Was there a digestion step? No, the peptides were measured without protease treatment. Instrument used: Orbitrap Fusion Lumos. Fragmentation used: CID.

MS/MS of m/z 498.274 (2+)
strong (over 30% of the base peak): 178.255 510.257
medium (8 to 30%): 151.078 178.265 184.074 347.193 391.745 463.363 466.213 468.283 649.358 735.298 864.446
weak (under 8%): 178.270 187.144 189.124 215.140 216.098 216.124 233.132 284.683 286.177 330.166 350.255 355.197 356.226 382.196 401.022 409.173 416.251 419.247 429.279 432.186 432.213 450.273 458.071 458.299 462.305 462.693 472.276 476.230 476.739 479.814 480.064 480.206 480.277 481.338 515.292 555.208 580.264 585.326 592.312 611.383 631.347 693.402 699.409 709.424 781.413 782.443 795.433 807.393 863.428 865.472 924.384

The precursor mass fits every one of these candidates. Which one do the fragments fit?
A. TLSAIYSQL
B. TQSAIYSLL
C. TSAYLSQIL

A.

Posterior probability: 90%
Could also be: ITSALYTLN (5%)
Marked peaks (best match):
187.14: a(2)
215.14: b(2)
330.17: y(3)-NH3
347.19: y(3)
355.20: b(4)-H2O
468.28: b(5)-H2O
510.26: y(4)
631.35: b(6)-H2O
649.36: b(6)
781.41: y(7)
864.45: b(8)